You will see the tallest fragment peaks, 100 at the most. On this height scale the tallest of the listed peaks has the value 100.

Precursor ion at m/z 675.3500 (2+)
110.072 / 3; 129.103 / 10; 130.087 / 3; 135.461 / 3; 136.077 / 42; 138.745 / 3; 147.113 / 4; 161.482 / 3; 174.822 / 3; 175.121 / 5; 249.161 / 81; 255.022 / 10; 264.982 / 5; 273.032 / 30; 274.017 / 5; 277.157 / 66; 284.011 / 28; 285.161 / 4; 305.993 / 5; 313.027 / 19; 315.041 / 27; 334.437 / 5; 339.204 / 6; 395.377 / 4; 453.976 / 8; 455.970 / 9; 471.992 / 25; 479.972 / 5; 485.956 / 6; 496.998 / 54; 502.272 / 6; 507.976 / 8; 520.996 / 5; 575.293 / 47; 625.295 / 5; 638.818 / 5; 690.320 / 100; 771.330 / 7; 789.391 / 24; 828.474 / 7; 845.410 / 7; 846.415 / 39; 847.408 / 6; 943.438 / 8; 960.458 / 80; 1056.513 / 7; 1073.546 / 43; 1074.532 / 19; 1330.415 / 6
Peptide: YLINGVN[Deamidated]ANNTR
How sure: 98%
Competing matches: none close
Formula: C57H92N18O20 | Share of listed intensity explained: 62% | Protein's organism: Homo sapiens | Order not fixed by the main ion series: Y1-L2, A8-N10
Peaks accounted for: 175.121 = y1, 575.293 = y5, 690.320 = y6, 789.391 = y7, 846.415 = y8, 960.458 = y9, 1073.546 = y10, 277.157 = b2, 1074.532 = b10, 943.438 = y9-NH3, 1056.513 = b10-H2O, 249.161 = a2, 285.161 = internal-ING, 136.077 = Y immonium

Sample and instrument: Taxonomy: Homo sapiens. Proteins were subjected to digestion with trypsin. Precursor fragmentation: HCD.